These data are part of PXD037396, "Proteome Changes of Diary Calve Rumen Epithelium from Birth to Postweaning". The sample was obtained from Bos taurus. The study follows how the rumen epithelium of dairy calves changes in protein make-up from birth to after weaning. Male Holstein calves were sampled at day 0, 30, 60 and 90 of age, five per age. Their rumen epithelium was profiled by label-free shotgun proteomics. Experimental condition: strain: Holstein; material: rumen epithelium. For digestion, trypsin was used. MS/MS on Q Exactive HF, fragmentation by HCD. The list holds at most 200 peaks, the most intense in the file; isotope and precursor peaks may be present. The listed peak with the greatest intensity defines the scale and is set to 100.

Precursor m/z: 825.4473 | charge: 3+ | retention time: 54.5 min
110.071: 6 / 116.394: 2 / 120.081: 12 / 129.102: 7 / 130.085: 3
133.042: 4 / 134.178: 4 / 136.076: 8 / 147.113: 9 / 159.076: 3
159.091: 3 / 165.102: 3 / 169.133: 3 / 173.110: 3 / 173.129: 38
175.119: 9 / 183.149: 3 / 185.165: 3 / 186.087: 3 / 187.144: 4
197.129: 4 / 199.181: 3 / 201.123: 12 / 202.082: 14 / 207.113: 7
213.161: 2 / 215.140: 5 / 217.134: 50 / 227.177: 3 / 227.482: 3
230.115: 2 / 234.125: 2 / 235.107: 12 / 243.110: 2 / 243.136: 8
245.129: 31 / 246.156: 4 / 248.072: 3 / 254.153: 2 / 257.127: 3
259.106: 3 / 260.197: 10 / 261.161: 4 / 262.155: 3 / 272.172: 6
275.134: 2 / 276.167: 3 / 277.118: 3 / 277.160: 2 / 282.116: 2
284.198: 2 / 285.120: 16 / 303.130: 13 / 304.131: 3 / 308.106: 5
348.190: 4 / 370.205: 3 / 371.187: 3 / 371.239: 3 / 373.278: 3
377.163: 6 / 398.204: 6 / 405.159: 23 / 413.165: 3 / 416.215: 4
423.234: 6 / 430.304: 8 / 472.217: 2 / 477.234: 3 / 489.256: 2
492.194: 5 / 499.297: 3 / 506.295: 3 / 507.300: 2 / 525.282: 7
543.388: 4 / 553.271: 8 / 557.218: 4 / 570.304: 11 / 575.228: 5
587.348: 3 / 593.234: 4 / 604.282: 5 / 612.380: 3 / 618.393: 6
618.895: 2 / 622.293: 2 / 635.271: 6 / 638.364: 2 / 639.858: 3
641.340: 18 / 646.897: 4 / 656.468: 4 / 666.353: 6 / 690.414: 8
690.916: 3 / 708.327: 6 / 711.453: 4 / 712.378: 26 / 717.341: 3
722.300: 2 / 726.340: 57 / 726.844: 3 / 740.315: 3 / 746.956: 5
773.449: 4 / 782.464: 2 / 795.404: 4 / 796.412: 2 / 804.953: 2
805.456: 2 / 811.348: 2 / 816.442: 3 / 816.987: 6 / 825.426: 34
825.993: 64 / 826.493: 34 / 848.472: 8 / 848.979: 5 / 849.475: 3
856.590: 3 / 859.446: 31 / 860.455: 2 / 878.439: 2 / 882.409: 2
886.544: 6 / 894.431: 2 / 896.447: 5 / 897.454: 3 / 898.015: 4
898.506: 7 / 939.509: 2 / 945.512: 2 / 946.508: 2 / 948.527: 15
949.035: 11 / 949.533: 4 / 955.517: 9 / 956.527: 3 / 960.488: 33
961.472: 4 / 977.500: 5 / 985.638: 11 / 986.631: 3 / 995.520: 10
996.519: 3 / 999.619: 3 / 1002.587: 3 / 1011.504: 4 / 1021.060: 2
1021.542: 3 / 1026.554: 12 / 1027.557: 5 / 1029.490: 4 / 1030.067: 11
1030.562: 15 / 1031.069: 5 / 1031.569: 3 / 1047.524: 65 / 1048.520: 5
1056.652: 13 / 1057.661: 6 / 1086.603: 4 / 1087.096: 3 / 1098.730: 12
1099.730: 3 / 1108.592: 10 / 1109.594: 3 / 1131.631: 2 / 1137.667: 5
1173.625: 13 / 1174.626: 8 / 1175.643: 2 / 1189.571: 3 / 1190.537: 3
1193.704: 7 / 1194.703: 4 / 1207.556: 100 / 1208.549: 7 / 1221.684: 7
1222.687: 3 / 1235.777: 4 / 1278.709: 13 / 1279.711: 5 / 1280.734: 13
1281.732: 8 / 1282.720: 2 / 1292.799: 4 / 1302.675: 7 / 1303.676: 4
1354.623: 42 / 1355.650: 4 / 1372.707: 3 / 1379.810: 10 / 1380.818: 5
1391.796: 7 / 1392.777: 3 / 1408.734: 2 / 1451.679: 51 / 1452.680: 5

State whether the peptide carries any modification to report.
No, there is none to report.

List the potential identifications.
SNTLYTVSTQVSHGIISVVLEAR
ID confidence: very high
Competing matches: none

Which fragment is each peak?
285.12	b3-H2O+
1030.56	y19++ M+1
948.53	y18++
202.08	b2+
1056.65	y10+
1280.73	y12+
303.13	b3+
949.04	y18++ M+1
1030.07	y19++
1379.81	y13+
175.12	y1+
1281.73	y12+ M+1
848.47	y16++
690.41	y13++
136.08	Y immonium
1193.70	y11+
886.54	y8+
1057.66	y10+ M+1
110.07	H immonium
398.20	b4-H2O+
1380.82	y13+ M+1
848.98	y16++ M+1
1031.07	y19++ M+2
246.16	y2+
898.02	y17++
773.45	y7+
1194.70	y11+ M+1
949.53	y18++ M+2
1086.60	y20++
416.22	b4+
1031.57	y19++ M+3
1087.10	y20++ M+1
690.92	y13++ M+1
999.62	y9+
849.48	y16++ M+2
587.35	y5+
1021.54	y19-NH3++
304.13	b3+ M+1
804.95	y15++
805.46	y15++ M+1
1021.06	y19-H2O++
275.13	a3+
Probably co-isolated: TVPFC[Carbamidomethyl]STFAAFFTR (2+, m/z 826.40): b2+ 201.12, y2+ 276.17, y3+ 423.23, y4+ 570.30, y5+ 641.34, y6+ 712.38, y7+ 859.45, y9+ 1047.52, y10+ 1207.56, y11+ 1354.62, y12+ 1451.68